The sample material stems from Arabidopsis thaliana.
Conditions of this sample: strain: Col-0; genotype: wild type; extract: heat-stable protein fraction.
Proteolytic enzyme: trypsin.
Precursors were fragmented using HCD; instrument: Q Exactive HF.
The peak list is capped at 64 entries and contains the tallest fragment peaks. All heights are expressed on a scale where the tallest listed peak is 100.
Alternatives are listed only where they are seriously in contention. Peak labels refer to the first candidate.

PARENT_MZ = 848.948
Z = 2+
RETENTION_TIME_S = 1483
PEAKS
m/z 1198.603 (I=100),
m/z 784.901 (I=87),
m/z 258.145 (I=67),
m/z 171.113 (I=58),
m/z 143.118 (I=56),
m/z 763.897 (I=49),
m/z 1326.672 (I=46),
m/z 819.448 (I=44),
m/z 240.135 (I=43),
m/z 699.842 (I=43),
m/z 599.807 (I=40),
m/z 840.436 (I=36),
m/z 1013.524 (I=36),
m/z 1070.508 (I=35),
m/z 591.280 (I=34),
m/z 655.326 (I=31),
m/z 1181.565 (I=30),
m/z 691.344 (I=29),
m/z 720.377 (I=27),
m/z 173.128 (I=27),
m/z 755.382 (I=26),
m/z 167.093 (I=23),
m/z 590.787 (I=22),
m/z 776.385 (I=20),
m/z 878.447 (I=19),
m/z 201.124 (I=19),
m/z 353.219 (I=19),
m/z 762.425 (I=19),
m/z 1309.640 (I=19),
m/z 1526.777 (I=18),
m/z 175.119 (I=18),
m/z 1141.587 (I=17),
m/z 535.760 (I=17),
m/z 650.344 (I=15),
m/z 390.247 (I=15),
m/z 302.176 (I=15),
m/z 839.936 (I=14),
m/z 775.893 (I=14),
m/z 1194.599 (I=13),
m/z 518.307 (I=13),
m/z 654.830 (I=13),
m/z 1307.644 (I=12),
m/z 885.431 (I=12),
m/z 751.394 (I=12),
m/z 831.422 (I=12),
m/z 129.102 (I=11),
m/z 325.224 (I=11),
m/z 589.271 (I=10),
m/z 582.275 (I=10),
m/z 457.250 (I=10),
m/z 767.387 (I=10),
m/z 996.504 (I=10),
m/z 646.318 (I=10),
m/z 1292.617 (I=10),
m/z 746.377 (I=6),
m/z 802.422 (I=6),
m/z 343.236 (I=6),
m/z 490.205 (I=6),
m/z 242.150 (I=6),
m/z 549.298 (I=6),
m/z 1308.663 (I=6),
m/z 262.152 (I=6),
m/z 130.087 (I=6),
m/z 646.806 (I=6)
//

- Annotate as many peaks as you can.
  1198.60 = y10+, 258.15 = b3+, 171.11 = b2+, 143.12 = a2+, 763.90 = y13++, 1326.67 = y11+, 819.45 = y7+, 240.14 = b3-H2O+, 599.81 = y10++, 840.44 = parent-NH3++, 1013.52 = y8+, 655.33 = y11-NH3++, 720.38 = y12++, 173.13 = internal-SL-CO, 755.38 = y13-NH3++, 878.45 = b8+, 201.12 = internal-SL, 353.22 = b4-H2O+, 762.43 = y6+, 1309.64 = y11-NH3+, 1526.78 = y13+, 1141.59 = y9+, 390.25 = y3+, 839.94 = parent-H2O++, 775.89 = b14++, 518.31 = y4+, 654.83 = y11-H2O++, 1307.64 = b12+, 129.10 = y1-H2O+, 767.39 = b14-NH3++, 996.50 = y8-NH3+, 802.42 = y7-NH3+, 242.15 = internal-LQ, 1308.66 = y11-H2O+, 130.09 = y1-NH3+

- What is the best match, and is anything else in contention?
  AVSLQGQH[Carbamidomethyl]GPFQSRK [probable, 90%]

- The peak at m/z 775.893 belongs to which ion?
  The ion observed at m/z 775.893 is b14++. It represents the first 14 residues (AVSLQGQHGPFQSR), charge 2+.

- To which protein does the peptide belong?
  2S seed storage protein 2 (AT2S2, P15458), residues 124 to 138; the same sequence is also encoded elsewhere (other genes: 2).

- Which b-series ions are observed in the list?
  b2, b3, b8, b12 and b14.

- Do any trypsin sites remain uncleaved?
  Yes, 1: after R14.